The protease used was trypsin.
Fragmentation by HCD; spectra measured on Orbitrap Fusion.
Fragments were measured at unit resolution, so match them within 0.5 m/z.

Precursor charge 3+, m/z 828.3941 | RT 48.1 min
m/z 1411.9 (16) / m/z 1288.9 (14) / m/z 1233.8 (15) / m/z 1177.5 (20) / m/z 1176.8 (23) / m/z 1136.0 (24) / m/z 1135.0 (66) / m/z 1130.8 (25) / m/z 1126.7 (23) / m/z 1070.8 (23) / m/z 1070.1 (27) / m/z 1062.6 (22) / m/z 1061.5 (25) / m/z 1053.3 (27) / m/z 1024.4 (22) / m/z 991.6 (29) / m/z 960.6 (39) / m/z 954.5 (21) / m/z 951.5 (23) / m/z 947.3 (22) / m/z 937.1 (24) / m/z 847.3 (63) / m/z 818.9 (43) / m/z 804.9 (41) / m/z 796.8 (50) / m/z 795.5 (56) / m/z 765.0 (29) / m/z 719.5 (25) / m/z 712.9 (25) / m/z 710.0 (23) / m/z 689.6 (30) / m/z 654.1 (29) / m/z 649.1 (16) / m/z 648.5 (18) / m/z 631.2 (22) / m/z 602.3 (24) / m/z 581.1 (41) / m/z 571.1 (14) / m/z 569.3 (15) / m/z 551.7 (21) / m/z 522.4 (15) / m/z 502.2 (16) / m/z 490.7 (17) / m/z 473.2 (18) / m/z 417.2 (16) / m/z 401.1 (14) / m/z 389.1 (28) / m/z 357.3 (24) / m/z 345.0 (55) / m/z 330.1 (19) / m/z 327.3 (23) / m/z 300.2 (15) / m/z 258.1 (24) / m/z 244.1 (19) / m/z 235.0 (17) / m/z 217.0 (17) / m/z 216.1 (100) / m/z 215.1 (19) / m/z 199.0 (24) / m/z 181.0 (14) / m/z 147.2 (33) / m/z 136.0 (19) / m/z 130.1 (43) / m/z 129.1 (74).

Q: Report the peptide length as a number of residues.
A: 21 residues.

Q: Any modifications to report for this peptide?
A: None.

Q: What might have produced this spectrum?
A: SQEVEDKSKEFDTLSEELNQK
Reliability: firm, 99%
Not ruled out: none in contention

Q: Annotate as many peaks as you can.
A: 129.1 = y1-H2O | 147.2 = y1 | 199.0 = b2-NH3 | 216.1 = b2 | 258.1 = y2-NH3 | 345.0 = b3 | 389.1 = y3 | 502.2 = y4 | 581.1 = b10²⁺ | 631.2 = y5 | 818.9 = b14²⁺ | 847.3 = y7 | 991.6 = b17²⁺ | 1061.5 = y9 | 1070.1 = y18²⁺ | 1135.0 = y19²⁺